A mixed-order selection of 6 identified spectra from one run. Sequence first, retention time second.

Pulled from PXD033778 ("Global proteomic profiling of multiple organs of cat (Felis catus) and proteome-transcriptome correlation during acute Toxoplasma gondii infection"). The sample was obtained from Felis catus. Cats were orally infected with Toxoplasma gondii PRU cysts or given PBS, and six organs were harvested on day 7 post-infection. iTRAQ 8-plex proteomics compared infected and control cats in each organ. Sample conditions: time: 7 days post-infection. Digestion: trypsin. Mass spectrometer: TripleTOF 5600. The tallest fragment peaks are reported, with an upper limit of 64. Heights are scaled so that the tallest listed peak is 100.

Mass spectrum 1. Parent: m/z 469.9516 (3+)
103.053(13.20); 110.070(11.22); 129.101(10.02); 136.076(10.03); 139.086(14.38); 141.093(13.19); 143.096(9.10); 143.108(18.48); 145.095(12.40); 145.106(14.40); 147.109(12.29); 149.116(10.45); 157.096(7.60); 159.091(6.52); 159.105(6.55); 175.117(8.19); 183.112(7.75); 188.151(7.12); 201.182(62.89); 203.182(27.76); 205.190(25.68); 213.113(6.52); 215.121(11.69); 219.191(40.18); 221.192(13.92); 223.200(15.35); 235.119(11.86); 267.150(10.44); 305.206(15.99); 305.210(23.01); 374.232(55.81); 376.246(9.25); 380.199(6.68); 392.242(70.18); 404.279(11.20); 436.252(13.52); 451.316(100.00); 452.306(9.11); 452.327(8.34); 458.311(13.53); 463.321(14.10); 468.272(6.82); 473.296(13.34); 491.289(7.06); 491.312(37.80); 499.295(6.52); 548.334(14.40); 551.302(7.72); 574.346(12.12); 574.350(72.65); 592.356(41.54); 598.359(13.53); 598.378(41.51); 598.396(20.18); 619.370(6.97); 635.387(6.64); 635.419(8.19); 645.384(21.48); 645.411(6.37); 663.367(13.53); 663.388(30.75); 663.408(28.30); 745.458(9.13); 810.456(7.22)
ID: (itraq8)-SVTAFFK(itraq8)
Est. probability: 0.99
Assigned peaks:
451.316	y1
598.378	y2
745.458	y3
392.242	b1
491.312	b2
592.356	b3
663.408	b4
810.456	b5
473.296	b2-H2O
574.350	b3-H2O
645.384	b4-H2O
463.321	a2
305.210	whole tag
Recorded at 29.5 min

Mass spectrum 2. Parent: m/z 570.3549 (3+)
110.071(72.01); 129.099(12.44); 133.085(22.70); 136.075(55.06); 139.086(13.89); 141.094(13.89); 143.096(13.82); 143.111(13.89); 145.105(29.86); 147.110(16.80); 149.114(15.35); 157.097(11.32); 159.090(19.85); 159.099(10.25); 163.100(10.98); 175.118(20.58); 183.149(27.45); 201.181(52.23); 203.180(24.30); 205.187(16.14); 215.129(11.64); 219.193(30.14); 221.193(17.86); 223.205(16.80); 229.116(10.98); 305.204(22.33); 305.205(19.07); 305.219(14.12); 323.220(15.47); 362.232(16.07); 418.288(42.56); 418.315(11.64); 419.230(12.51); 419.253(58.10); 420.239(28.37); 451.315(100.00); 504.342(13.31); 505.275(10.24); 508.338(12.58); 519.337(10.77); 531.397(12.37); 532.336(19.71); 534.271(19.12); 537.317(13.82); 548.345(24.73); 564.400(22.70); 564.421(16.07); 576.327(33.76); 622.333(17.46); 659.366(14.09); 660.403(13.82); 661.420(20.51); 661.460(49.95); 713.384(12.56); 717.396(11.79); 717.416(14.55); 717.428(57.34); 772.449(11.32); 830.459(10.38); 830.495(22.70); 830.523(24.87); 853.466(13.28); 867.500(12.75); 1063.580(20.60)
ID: (itraq8)-NIQGLFAPLK(itraq8)
Est. probability: 0.99
Assigned peaks:
451.315	y1
564.400	y2
661.460	y3
419.253	b1
532.336	b2
660.403	b3
717.416	b4
830.495	b5
504.342	a2
Recorded at 34.9 min

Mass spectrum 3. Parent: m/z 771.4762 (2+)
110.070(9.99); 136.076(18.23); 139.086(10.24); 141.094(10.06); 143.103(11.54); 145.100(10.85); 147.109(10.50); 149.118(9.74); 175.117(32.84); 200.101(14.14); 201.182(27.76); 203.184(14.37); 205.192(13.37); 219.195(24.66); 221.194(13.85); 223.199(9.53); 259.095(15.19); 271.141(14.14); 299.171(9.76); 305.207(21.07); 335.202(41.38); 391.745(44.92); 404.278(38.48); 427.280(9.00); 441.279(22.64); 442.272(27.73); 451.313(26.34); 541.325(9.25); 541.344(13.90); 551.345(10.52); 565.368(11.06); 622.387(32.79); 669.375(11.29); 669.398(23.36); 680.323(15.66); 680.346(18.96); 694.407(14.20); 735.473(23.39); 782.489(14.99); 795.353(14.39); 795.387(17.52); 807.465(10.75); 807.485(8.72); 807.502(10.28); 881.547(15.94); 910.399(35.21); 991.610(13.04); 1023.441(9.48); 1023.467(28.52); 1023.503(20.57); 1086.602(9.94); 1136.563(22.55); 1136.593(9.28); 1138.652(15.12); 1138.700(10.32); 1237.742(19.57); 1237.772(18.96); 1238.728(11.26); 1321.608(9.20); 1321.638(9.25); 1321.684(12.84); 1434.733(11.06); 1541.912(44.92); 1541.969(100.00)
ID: (itraq8)-VFAILENK(itraq8)
Est. probability: 0.99
Assigned peaks:
451.313	y1
565.368	y2
694.407	y3
807.485	y4
991.610	y6
1138.700	y7
404.278	b1
551.345	b2
622.387	b3
735.473	b4
Recorded at 39.0 min

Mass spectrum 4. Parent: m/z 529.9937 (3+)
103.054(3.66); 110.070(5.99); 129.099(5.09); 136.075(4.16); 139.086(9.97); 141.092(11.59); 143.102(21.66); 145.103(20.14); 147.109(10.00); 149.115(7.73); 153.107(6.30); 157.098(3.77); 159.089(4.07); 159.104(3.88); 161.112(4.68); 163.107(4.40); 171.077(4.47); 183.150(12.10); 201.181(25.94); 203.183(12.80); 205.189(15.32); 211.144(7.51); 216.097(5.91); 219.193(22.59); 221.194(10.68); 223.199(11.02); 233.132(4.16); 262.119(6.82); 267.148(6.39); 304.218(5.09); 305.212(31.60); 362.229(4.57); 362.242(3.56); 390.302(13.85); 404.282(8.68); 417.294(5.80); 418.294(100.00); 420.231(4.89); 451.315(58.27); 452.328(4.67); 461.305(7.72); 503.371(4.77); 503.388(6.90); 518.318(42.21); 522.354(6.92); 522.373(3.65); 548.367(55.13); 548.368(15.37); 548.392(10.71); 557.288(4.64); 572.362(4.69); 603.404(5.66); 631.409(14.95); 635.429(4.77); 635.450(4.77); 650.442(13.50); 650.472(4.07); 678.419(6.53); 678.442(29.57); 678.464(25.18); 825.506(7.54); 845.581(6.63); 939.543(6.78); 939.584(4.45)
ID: (itraq8)-ILFFNTPK(itraq8)
Est. probability: 0.99
Assigned peaks:
451.315	y1
548.368	y2
418.294	b1
678.442	b3
825.506	b4
939.543	b5
631.409	y3-H2O
390.302	a1
503.388	a2
650.442	a3
305.212	whole tag
Recorded at 34.8 min

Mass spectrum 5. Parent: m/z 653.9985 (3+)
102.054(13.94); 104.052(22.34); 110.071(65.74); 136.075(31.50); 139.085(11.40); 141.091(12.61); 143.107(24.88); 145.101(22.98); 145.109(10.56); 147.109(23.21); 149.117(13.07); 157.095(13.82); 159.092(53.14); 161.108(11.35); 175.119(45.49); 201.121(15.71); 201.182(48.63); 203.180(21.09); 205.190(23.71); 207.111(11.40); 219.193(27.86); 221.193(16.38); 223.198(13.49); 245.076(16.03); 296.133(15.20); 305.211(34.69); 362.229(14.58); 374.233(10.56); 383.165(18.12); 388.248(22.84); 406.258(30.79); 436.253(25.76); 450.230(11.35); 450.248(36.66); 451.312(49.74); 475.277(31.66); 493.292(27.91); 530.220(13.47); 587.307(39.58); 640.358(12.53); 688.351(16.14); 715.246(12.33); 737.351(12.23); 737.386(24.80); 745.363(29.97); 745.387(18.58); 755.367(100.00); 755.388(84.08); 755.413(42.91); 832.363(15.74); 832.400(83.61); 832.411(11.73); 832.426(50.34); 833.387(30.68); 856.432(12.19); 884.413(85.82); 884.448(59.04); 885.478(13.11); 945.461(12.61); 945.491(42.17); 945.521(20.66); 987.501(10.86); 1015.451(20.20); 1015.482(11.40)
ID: (itraq8)-TSFDEMLSGTHFQR
Est. probability: 0.90
Assigned peaks:
175.119	y1
450.248	y3
587.307	y4
688.351	y5
745.363	y6
832.411	y7
945.491	y8
406.258	b1
493.292	b2
640.358	b3
755.388	b4
884.448	b5
1015.482	b6
475.277	b2-H2O
737.386	b4-H2O
884.413	b13-H2O²⁺
856.432	a5
383.165	internal SGTH
102.054	imm E
104.052	imm M
110.071	imm H
305.211	whole tag
Recorded at 30.2 min

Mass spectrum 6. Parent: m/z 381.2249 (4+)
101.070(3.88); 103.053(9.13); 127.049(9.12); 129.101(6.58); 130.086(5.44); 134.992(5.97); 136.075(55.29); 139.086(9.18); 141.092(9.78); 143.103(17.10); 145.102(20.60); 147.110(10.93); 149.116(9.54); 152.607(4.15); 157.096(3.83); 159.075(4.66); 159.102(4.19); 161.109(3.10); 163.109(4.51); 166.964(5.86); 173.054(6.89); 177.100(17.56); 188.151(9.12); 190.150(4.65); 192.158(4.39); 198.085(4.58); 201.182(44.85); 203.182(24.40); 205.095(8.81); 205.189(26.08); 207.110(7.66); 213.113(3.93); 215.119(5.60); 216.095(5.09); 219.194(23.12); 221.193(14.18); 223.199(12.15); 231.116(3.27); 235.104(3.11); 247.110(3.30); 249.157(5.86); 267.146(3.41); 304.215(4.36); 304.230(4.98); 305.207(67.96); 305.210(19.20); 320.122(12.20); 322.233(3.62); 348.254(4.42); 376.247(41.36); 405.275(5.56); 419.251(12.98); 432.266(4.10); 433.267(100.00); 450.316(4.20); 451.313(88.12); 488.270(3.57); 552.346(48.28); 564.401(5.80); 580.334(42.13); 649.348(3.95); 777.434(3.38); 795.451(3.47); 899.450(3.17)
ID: (itraq8)-QFSQYIK(itraq8)
Est. probability: 0.90
Assigned peaks:
451.313	y1
564.401	y2
433.267	b1
580.334	b2
777.434	b4-H2O
405.275	a1
552.346	a2
101.070	imm Q
136.075	imm Y
305.210	whole tag
Recorded at 25.9 min